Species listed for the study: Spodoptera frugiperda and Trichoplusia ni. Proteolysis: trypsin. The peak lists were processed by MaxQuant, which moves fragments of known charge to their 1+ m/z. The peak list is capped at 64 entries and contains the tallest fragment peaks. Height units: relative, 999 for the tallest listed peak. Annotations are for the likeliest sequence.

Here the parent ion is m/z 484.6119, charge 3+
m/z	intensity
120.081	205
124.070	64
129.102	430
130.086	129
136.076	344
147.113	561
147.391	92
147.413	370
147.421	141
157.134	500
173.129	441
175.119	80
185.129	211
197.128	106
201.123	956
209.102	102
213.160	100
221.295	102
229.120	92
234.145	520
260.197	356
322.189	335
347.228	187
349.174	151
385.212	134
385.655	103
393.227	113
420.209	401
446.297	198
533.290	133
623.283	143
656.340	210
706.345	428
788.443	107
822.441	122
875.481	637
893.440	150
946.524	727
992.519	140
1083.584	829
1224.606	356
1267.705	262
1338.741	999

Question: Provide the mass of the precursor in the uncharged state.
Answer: The calculation (m/z − 1.00728) × 3 returns 1450.814 Da.

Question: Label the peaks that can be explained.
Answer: 147.113 y1 | 234.145 y2 | 347.228 y3 | 446.297 y4 | 788.443 y8 | 875.481 y9 | 946.524 y10 | 1083.584 y11 | 1267.705 y13 | 1338.741 y14 | 185.129 b2 | 129.102 y1-18 | 130.086 y1-17 | 322.189 y6-17^2 | 533.290 y11-18^2 | 157.134 a2 | 173.129 internal LS-28 | 201.123 internal LS | 209.102 internal HA | 213.160 internal VL | 385.212 internal AN[+0.9840]VV | 393.227 internal AALH

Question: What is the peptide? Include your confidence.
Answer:
- LAALHASGAN[+0.9840]VVLSK: 90%